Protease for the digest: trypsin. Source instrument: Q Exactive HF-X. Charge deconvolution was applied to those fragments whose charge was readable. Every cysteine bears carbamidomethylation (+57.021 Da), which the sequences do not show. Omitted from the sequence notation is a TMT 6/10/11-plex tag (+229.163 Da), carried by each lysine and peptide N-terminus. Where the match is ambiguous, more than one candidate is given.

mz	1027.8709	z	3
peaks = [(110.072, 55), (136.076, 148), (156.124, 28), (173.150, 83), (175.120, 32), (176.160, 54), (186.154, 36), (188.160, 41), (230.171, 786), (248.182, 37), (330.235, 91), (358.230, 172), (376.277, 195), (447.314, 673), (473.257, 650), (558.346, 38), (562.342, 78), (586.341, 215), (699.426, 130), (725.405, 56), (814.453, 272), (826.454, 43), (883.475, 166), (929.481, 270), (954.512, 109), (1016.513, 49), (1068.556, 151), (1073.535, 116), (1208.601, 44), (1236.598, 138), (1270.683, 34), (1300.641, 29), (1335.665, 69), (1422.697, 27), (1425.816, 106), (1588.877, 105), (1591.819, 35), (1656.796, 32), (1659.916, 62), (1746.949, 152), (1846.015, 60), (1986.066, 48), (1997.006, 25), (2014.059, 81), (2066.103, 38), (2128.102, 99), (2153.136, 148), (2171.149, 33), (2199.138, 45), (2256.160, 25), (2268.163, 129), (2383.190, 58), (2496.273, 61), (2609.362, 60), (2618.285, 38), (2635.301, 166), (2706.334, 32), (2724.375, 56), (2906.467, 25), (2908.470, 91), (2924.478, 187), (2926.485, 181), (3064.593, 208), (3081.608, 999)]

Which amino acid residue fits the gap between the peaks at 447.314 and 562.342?
Measured gap 115.028 versus residue mass 115.027: a match to aspartate (D).

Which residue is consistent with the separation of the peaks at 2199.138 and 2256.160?
They sit 57.022 apart, and that matches glycine (G) (residue mass 57.021).

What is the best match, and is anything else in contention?
QDILDDSGYVSAYKNAGTYDAK (firm)

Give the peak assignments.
{"Y immonium": 136.076, "intact tag": 230.171, "a1": 330.235, "b1": 358.230, "y1": 376.277, "y2": 447.314, "b2": 473.257, "a3": 558.346, "y3": 562.342, "b3": 586.341, "b4": 699.426, "y4": 725.405, "b5": 814.453, "y5": 826.454, "y6": 883.475, "b6": 929.481, "y7": 954.512, "b7": 1016.513, "y8": 1068.556, "b8": 1073.535, "a9": 1208.601, "b9": 1236.598, "b10": 1335.665, "b11": 1422.697, "y9": 1425.816, "y10": 1588.877, "b13": 1656.796, "y11": 1659.916, "y12": 1746.949, "y13": 1846.015, "a14": 1986.066, "b14": 2014.059, "y15": 2066.103, "b15": 2128.102, "y16": 2153.136, "a16": 2171.149, "b16": 2199.138, "b17": 2256.160, "y17": 2268.163, "y18": 2383.190, "y19": 2496.273, "y20": 2609.362, "b20-NH3": 2618.285, "b20": 2635.301, "b21": 2706.334, "y21": 2724.375, "prec": 3081.608}

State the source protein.
Tubulin polymerization-promoting protein family member 3 (TPPP3, Q9BW30), residues 152 to 173.

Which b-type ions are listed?
b1, b2, b3, b4, b5, b6, b7, b8, b9, b10, b11, b13, b14, b15, b16, b17, b20 and b21.

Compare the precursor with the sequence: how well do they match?
Computed m/z 1027.8710, giving -0.1 ppm error.

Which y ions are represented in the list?
y1, y2, y3, y4, y5, y6, y7, y8, y9, y10, y11, y12, y13, y15, y16, y17, y18, y19, y20 and y21.